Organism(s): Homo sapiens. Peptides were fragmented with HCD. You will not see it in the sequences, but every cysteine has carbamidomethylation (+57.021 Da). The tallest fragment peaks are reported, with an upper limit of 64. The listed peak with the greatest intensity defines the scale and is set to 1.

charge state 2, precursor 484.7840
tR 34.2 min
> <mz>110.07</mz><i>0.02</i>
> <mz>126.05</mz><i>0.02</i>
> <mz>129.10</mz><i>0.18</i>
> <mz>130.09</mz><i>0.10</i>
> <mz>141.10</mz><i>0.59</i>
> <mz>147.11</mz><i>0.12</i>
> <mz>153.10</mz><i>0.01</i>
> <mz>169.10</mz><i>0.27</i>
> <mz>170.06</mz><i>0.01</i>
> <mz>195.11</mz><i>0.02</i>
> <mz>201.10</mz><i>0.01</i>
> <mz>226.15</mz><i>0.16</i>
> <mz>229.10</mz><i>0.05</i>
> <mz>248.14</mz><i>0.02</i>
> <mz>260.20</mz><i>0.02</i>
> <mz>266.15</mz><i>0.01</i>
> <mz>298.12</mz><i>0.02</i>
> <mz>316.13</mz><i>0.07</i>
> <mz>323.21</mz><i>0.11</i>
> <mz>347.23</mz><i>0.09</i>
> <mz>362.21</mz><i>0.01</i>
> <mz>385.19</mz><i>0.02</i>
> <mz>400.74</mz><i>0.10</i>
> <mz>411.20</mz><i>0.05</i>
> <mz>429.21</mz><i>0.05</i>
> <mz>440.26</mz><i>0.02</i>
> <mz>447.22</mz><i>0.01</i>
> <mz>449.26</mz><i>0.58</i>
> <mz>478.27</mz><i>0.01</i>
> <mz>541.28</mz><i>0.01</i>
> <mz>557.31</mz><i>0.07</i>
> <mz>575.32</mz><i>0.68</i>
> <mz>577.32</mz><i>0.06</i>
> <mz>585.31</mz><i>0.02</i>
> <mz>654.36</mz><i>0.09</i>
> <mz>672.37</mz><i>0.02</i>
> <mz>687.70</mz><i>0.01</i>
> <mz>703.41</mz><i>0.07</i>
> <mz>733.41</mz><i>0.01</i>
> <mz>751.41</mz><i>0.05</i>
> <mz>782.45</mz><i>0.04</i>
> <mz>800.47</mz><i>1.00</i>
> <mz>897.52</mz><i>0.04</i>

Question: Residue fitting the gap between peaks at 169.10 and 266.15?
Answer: The peaks are 97.05 apart, matching proline (P) with residue mass 97.05.

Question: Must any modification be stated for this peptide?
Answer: Nope.

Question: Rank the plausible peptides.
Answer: APPKPMSLK
Confidence: confident

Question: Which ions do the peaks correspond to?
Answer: y1 +K (147.11), y2 +L (260.20), y3 +S (347.23), y5 +PM (575.32), y6 +K (703.41), y7 +P (800.47), y7++ (400.74), y8 +P (897.52), y8++ (449.26), b2 +AP (169.10), b3 +P (266.15), y1-H2O (129.10), y1-NH3 (130.09), y5-H2O (557.31), y7-H2O (782.45), y8-H2O++ (440.26), b3-H2O (248.14), a2 (141.10), internal PP (195.11), internal PM-CO (201.10), internal PK (226.15), internal PM (229.10), internal PMS-H2O (298.12), internal PMS (316.13), internal PPK (323.21), internal PMSL (429.21), internal PKPMS (541.28), internal PKPMSL (654.36)